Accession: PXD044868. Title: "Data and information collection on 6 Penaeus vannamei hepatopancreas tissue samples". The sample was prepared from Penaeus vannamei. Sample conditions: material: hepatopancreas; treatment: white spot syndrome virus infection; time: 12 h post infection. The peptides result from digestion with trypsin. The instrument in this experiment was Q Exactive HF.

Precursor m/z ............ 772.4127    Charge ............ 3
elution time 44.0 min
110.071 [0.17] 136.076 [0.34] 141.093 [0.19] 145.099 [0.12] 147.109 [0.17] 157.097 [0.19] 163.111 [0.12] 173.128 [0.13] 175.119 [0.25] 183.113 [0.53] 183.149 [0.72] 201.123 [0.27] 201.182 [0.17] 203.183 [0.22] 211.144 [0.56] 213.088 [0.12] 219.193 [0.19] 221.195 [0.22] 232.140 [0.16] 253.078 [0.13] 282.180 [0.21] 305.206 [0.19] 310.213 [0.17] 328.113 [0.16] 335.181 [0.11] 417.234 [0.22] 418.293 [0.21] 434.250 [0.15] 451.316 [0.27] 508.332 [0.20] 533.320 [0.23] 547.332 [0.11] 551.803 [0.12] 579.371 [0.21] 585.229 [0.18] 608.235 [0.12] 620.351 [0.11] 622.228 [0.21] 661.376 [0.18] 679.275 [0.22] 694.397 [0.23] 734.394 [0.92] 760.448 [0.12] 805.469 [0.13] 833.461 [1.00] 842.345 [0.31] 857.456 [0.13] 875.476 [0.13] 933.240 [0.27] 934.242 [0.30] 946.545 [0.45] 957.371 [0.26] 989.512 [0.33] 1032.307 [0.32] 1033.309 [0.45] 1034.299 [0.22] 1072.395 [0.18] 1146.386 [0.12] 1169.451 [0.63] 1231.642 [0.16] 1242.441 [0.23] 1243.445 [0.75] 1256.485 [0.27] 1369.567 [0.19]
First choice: [iTRAQ8plex]-ELNVDNIELNYDAGK[iTRAQ8plex] (almost certain)
PTMs: an iTRAQ 8-plex tag on the N-terminus and an iTRAQ 8-plex tag on K15; Chemical formula: C87[13C]14H163N25[15N]2O34; Calculated mass: 2314.2266 Da; Error: -4.5 ppm; Explained intensity: 15%; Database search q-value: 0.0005; Protein: Fibronectin type-III domain-containing protein (C7M84_009145, A0A3R7PHX2); Species: Penaeus vannamei; Neutral mass: 2314.216 Da; Residues whose order the peaks leave open: I7-E8, L9-N10
Explained peaks: 136.076 imm(Y) | 434.250 b1 | 451.316 y1 | 508.332 y2 | 547.332 b2 | 579.371 y3 | 661.376 b3 | 694.397 y4 | 760.448 b4 | 857.456 y5 | 875.476 b5 | 989.512 b6 | 1231.642 b8